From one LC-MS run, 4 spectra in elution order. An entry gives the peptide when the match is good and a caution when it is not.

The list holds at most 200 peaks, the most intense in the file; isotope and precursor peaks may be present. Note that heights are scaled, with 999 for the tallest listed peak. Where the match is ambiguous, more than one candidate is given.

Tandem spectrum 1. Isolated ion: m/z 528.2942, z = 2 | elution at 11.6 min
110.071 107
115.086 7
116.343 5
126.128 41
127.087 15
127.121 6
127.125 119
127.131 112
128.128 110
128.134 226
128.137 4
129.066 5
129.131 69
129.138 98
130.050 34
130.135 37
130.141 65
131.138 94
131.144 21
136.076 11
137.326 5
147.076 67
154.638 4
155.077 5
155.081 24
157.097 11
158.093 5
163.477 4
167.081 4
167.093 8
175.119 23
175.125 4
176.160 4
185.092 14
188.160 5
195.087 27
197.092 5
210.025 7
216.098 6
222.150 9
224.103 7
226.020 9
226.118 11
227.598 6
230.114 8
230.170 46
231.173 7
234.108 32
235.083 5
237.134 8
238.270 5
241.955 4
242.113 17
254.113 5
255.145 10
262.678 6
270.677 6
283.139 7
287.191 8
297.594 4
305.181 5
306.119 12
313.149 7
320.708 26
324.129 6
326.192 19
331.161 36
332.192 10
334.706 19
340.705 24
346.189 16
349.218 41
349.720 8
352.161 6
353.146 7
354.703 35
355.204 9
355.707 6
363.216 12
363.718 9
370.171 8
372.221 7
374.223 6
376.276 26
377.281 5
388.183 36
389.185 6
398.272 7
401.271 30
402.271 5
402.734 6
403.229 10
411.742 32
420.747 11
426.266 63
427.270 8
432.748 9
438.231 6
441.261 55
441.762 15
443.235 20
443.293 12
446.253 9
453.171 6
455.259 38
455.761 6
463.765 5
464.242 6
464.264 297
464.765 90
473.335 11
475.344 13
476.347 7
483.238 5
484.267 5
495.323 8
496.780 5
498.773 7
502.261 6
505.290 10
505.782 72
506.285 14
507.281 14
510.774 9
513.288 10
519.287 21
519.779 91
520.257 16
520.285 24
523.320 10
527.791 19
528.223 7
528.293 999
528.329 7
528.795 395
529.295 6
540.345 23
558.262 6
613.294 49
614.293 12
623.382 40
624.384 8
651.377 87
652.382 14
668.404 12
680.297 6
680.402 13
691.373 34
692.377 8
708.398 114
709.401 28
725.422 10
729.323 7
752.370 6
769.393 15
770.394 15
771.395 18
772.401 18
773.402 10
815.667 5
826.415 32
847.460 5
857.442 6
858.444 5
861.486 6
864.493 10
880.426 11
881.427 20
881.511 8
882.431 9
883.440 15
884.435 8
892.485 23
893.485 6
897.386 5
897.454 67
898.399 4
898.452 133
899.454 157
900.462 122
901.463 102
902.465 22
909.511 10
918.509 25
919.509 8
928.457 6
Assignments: 147.076 [y1 +Q] | 234.108 [y2 +S] | 331.161 [y3 +P] | 388.183 [y4 +G] | 613.294 [y6 +PQ] | 769.393 [y7 +R] | 287.191 [b1 +[TMT6plex]-G] | 443.293 [b2 +R] | 540.345 [b3 +P] | 668.404 [b4 +Q] | 334.706 [b4 2+] | 725.422 [b5 +G] | 363.216 [b5 2+] | 411.742 [b6 2+ +P] | 909.511 [b7 +S] | 455.259 [b7 2+] | 129.066 [y1-H2O] | 216.098 [y2-H2O] | 313.149 [y3-H2O] | 370.171 [y4-H2O] | 752.370 [y7-NH3] | 426.266 [b2-NH3] | 523.320 [b3-NH3] | 651.377 [b4-NH3] | 326.192 [b4-NH3 2+] | 708.398 [b5-NH3] | 354.703 [b5-NH3 2+] | 402.734 [b6-H2O 2+] | 403.229 [b6-NH3 2+] | 892.485 [b7-NH3] | 446.253 [b7-H2O 2+] | 881.511 [a7] | 519.287 [prec-H2O 2+] | 519.779 [prec-NH3 2+] | 528.293 [prec 2+] | 224.103 [int GPS-H2O] | 242.113 [int GPS] | 283.139 [int PQG] | 230.170 [tag ion] | 126.128 [reporter] | 127.121 [reporter] | 127.125 [reporter] | 127.131 [reporter] | 128.128 [reporter] | 128.134 [reporter] | 128.137 [reporter] | 129.131 [reporter] | 129.138 [reporter] | 130.135 [reporter] | 130.141 [reporter] | 131.138 [reporter] | 131.144 [reporter] | 231.173 [tag ion isotope] | 355.204 [b5-NH3 2+ isotope] | 355.707 [b5-NH3 2+ 2nd isotope] | 363.718 [b5 2+ isotope] | 389.185 [y4 isotope] | 427.270 [b2-NH3 isotope] | 455.761 [b7 2+ isotope] | 520.285 [prec-NH3 2+ isotope] | 528.795 [prec 2+ isotope] | 529.295 [prec 2+ 2nd isotope] | 614.293 [y6 isotope] | 652.382 [b4-NH3 isotope] | 709.401 [b5-NH3 isotope] | 770.394 [y7 isotope] | 893.485 [b7-NH3 isotope]
Proposed peptide: [TMT6plex]-GRPQGPSQ - 99%
Calculated mass: 1054.5722 Da | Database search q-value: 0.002 | Source protein: Filaggrin-2 (Flg2, Q2VIS4) | Taxon: Mus musculus | Neutral mass: 1054.574 Da | Residues the ladder does not order: none

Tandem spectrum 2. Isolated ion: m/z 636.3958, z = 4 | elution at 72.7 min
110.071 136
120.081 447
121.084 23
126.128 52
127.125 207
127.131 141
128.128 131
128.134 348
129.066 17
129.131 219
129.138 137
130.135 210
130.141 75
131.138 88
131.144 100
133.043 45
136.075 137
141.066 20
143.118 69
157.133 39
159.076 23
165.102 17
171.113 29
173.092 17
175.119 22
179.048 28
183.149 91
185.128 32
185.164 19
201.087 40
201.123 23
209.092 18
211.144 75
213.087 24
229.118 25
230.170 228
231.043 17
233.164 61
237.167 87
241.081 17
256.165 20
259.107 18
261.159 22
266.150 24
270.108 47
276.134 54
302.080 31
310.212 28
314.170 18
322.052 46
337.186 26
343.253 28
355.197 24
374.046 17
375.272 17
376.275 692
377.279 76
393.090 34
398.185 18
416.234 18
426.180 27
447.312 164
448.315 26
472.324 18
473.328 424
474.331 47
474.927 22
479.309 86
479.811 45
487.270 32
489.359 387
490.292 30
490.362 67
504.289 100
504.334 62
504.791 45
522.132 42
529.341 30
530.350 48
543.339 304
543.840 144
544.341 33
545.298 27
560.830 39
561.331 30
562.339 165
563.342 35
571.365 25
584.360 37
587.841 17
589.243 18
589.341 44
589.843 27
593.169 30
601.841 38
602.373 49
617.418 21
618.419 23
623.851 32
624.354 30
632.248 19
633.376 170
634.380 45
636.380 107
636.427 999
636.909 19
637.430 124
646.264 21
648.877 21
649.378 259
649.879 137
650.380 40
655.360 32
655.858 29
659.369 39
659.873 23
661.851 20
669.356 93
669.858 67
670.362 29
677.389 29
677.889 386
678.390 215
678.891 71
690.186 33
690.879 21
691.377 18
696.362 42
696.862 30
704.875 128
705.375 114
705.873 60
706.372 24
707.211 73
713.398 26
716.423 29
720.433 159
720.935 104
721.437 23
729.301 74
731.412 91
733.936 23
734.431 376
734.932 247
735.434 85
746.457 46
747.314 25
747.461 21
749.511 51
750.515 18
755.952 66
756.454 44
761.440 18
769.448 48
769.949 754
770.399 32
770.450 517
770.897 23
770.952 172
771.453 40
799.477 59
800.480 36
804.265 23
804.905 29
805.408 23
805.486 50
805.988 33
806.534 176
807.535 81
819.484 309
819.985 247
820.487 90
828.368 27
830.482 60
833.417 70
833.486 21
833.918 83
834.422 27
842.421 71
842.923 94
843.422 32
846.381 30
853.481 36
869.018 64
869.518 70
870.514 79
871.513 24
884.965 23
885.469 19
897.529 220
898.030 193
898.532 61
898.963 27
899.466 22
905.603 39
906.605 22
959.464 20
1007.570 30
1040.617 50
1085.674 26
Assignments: 376.275 [y1 +K[TMT6plex]] | 489.359 [y2 +L] | 749.511 [y4 +IF] | 806.534 [y5 +G] | 905.603 [y6 +V] | 416.234 [b2 +[TMT6plex]-GE] | 487.270 [b3 +A] | 479.309 [b5 2+ +LK[TMT6plex]] | 1085.674 [b6 +Q] | 543.339 [b6 2+] | 649.378 [b8 2+ +PD] | 677.889 [b9 2+ +G] | 734.431 [b10 2+ +I] | 769.949 [b11 2+ +A] | 819.484 [b12 2+ +V] | 869.018 [b13 2+ +V] | 897.529 [b14 2+ +G] | 618.419 [y3-H2O] | 761.440 [b11-NH3 2+] | 143.118 [int GI-CO] | 157.133 [int AL-CO] | 171.113 [int GI] | 173.092 [int EA-CO] | 185.128 [int AL] | 201.087 [int EA] | 213.087 [int PD] | 233.164 [int IF-CO] | 256.165 [int VVG] | 261.159 [int IF] | 270.108 [int PDG] | 314.170 [int EAL] | 120.081 [imm F] | 230.170 [tag ion] | 126.128 [reporter] | 127.125 [reporter] | 127.131 [reporter] | 128.128 [reporter] | 128.134 [reporter] | 129.131 [reporter] | 129.138 [reporter] | 130.135 [reporter] | 130.141 [reporter] | 131.138 [reporter] | 131.144 [reporter] | 121.084 [imm F isotope] | 377.279 [y1 isotope] | 479.811 [b5 2+ isotope] | 490.362 [y2 isotope] | 543.840 [b6 2+ isotope] | 544.341 [b6 2+ 2nd isotope] | 649.879 [b8 2+ isotope] | 650.380 [b8 2+ 2nd isotope] | 678.390 [b9 2+ isotope] | 678.891 [b9 2+ 2nd isotope] | 734.932 [b10 2+ isotope] | 735.434 [b10 2+ 2nd isotope] | 750.515 [y4 isotope] | 770.450 [b11 2+ isotope] | 770.952 [b11 2+ 2nd isotope] | 771.453 [b11 2+ 3rd isotope] | 807.535 [y5 isotope] | 819.985 [b12 2+ isotope] | 820.487 [b12 2+ 2nd isotope] | 869.518 [b13 2+ isotope] | 898.030 [b14 2+ isotope] | 898.532 [b14 2+ 2nd isotope] | 906.605 [y6 isotope]
Proposed peptide: [TMT6plex]-GEALK[TMT6plex]QPDGIAVVGIFLK[TMT6plex] - 99%
Calculated mass: 2541.5503 Da | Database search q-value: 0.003 | Source protein: Carbonic anhydrase 3 (Ca3, P16015) | Taxon: Mus musculus | Neutral mass: 2541.554 Da | Residues the ladder does not order: G1-E2, L4-K5, P7-D8, I15-F16

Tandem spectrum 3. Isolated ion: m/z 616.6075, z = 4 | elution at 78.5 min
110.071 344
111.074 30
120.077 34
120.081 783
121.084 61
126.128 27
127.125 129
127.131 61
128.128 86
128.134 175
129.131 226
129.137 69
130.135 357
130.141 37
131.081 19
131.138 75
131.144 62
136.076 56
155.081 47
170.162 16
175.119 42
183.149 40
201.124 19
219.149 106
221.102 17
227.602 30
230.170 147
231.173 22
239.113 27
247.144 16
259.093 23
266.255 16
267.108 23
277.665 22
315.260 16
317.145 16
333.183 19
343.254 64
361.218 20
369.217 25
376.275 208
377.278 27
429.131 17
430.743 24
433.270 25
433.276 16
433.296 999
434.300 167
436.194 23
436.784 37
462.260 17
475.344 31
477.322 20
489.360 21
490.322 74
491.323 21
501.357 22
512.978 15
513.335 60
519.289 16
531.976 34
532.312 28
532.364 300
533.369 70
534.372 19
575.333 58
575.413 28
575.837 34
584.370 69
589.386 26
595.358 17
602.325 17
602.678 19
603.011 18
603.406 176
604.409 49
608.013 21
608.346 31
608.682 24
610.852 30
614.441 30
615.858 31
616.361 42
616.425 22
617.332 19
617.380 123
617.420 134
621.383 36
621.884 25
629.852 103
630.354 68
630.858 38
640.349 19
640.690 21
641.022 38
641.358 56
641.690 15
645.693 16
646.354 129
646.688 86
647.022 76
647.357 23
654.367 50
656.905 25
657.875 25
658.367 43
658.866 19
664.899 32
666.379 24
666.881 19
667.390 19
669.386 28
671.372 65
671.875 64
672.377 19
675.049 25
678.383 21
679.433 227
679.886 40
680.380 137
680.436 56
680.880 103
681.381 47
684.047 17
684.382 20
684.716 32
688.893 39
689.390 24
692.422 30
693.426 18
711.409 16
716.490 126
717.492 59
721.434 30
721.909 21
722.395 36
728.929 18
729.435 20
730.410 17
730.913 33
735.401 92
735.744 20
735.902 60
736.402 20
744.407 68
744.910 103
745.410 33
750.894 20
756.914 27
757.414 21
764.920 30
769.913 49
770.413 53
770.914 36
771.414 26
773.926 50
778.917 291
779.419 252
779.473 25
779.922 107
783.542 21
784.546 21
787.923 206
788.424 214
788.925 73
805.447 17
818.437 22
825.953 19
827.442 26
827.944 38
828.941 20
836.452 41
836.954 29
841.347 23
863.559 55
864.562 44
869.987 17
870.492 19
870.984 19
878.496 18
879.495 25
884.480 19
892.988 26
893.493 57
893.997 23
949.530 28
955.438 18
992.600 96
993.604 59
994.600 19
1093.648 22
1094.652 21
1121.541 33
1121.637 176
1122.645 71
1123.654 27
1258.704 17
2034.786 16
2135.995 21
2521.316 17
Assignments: 376.275 [y1 +K[TMT6plex]] | 433.296 [y2 +G] | 532.364 [y3 +V] | 679.433 [y4 +F] | 343.254 [b1 +[TMT6plex]-L] | 490.322 [b2 +F] | 603.406 [b3 +I] | 716.490 [b4 +I] | 863.559 [b5 +F] | 992.600 [b6 +E] | 1121.637 [b7 +E] | 1258.704 [b8 +H] | 629.852 [b8 2+] | 680.380 [b9 2+ +T] | 744.407 [b10 2+ +Q] | 787.923 [b11 2+ +S] | 836.452 [b12 2+ +P] | 892.988 [b13 2+ +I] | 671.372 [b9-H2O 2+] | 735.401 [b10-H2O 2+] | 778.917 [b11-H2O 2+] | 827.442 [b12-H2O 2+] | 827.944 [b12-NH3 2+] | 884.480 [b13-NH3 2+] | 315.260 [a1] | 575.413 [a3] | 1093.648 [a7] | 219.149 [int FV-CO] | 221.102 [int HT-H2O] | 239.113 [int HT] | 247.144 [int FV] | 259.093 [int EE] | 267.108 [int EH] | 317.145 [int TQS] | 110.071 [imm H] | 120.081 [imm F] | 230.170 [tag ion] | 126.128 [reporter] | 127.125 [reporter] | 127.131 [reporter] | 128.128 [reporter] | 128.134 [reporter] | 129.131 [reporter] | 129.137 [reporter] | 130.135 [reporter] | 130.141 [reporter] | 131.138 [reporter] | 131.144 [reporter] | 111.074 [imm H isotope] | 121.084 [imm F isotope] | 231.173 [tag ion isotope] | 377.278 [y1 isotope] | 434.300 [y2 isotope] | 491.323 [b2 isotope] | 533.369 [y3 isotope] | 534.372 [y3 2nd isotope] | 604.409 [b3 isotope] | 630.354 [b8 2+ isotope] | 630.858 [b8 2+ 2nd isotope] | 671.875 [b9-H2O 2+ isotope] | 672.377 [b9-H2O 2+ 2nd isotope] | 680.436 [y4 isotope] | 680.880 [b9 2+ isotope] | 681.381 [b9 2+ 2nd isotope] | 717.492 [b4 isotope] | 735.902 [b10-H2O 2+ isotope] | 736.402 [b10-H2O 2+ 2nd isotope] | 744.910 [b10 2+ isotope] | 745.410 [b10 2+ 2nd isotope] | 779.419 [b11-H2O 2+ isotope] | 779.922 [b11-H2O 2+ 2nd isotope] | 788.424 [b11 2+ isotope] | 788.925 [b11 2+ 2nd isotope] | 836.954 [b12 2+ isotope] | 864.562 [b5 isotope] | 993.604 [b6 isotope] | 994.600 [b6 2nd isotope] | 1094.652 [a7 isotope] | 1122.645 [b7 isotope] | 1123.654 [b7 2nd isotope]
Proposed peptide: [TMT6plex]-LFIIFEEHTQSPIFVGK[TMT6plex] - 50%; else [TMT6plex]-LFIIFEEHTQSPLFVGK[TMT6plex] - 50%
The sequence fits with Ile and with Leu.
Neutral mass: 2462.401 Da

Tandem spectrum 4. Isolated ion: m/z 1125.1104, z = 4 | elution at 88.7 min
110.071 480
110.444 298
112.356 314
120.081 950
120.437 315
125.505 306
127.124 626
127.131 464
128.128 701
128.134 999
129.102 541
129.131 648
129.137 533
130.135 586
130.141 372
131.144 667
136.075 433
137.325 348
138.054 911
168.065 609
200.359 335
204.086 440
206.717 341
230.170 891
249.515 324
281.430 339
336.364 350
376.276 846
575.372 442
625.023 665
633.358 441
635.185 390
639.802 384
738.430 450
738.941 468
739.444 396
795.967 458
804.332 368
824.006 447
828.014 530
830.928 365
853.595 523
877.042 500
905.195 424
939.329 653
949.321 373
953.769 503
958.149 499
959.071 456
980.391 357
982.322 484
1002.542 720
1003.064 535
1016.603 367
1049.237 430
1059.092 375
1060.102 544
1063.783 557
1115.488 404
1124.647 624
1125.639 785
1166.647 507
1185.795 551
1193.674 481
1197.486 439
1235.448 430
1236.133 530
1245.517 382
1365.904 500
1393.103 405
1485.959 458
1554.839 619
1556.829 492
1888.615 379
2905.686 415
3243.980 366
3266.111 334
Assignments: 376.276 [y1 +K[TMT6plex]] | 575.372 [y3 +QA] | 738.430 [y4 +Y] | 1193.674 [y8] | 1554.839 [y11 +PTY] | 738.941 [b10 2+] | 795.967 [b11 2+ +N] | 1002.542 [b15 2+] | 1059.092 [b16 2+ +L] | 120.081 [imm F] | 136.075 [imm Y] | 230.170 [tag ion] | 127.124 [reporter] | 127.131 [reporter] | 128.128 [reporter] | 128.134 [reporter] | 129.131 [reporter] | 129.137 [reporter] | 130.135 [reporter] | 130.141 [reporter] | 131.144 [reporter] | 739.444 [b10 2+ isotope]
Proposed peptide: [TMT6plex]-VAADTFTALK[TMT6plex]NPNAMLVN[Deamidated]LEEGLAPTYQDVLYQAK[TMT6plex] - 80%; else [TMT6plex]-VAADTFTALK[TMT6plex]NPNAMLVNLEEGLAPTYQDVLYQAK[TMT6plex] with an M+1 precursor - 5%
A deamidated peptide is hard to tell from a heavier isotope of the unmodified one.
Neutral mass: 4496.412 Da

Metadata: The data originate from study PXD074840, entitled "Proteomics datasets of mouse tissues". The material is from Mus musculus. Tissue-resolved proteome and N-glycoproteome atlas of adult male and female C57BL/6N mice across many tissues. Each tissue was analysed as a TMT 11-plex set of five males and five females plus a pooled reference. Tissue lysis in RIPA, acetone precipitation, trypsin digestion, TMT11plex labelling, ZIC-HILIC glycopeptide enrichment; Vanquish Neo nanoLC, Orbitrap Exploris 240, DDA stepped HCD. Recorded for this sample: strain: C57BL/6N; sex: male and female mixed in TMT set. Peptides were generated by digestion with trypsin. Instrument: Orbitrap Exploris 240; fragmentation: HCD.